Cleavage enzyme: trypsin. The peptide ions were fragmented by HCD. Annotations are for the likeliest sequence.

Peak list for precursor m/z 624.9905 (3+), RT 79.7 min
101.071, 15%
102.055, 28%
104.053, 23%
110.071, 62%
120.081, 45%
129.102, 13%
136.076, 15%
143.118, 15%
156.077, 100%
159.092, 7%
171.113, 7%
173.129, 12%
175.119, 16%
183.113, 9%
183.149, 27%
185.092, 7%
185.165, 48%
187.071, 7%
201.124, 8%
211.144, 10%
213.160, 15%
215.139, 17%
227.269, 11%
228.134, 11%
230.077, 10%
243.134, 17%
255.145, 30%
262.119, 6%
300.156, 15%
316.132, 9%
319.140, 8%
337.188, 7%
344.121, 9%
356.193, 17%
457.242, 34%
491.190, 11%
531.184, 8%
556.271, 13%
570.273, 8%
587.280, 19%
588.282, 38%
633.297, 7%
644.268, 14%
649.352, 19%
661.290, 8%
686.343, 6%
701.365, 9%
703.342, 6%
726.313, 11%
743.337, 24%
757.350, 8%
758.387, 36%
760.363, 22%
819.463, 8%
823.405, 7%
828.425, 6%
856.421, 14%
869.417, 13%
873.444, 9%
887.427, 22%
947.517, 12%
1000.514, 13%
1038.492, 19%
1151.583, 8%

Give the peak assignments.
m/z 102.055: Imm-E
m/z 104.053: Imm-M
m/z 110.071: Imm-H
m/z 120.081: Imm-F
m/z 143.118: internal GI-CO
m/z 156.077: y1
m/z 171.113: internal GI
m/z 173.129: internal TV-CO
m/z 183.113: internal TV-H2O
m/z 185.165: a2
m/z 187.071: internal EG
m/z 201.124: internal TV
m/z 213.160: b2
m/z 215.139: internal IE-CO
m/z 228.134: internal IN
m/z 230.077: internal ND
m/z 243.134: internal IE
m/z 255.145: y2
m/z 262.119: internal NF
m/z 300.156: internal IEG
m/z 319.140: internal NFG
m/z 344.121: internal NDN
m/z 356.193: y3
m/z 457.242: y4
m/z 491.190: internal NDNF
m/z 556.271: b5
m/z 570.273: y5-H2O
m/z 588.282: y5
m/z 701.365: y6
m/z 703.342: b6
m/z 743.337: b7-NH3
m/z 758.387: y7
m/z 760.363: b7
m/z 856.421: b8-NH3
m/z 869.417: y8-H2O
m/z 873.444: b8
m/z 887.427: y8
m/z 1000.514: y9

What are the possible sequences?
VINDNFGIIEGLMTTVH (0.99)

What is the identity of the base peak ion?
The peak at m/z 156.077 is assigned to y1, which represents the last residue (H), charge 1+.

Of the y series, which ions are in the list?
y1, y2, y3, y4, y5, y6, y7, y8 and y9.

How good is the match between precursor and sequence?
Using the theoretical m/z of 624.9890, one obtains an error of +2.4 ppm.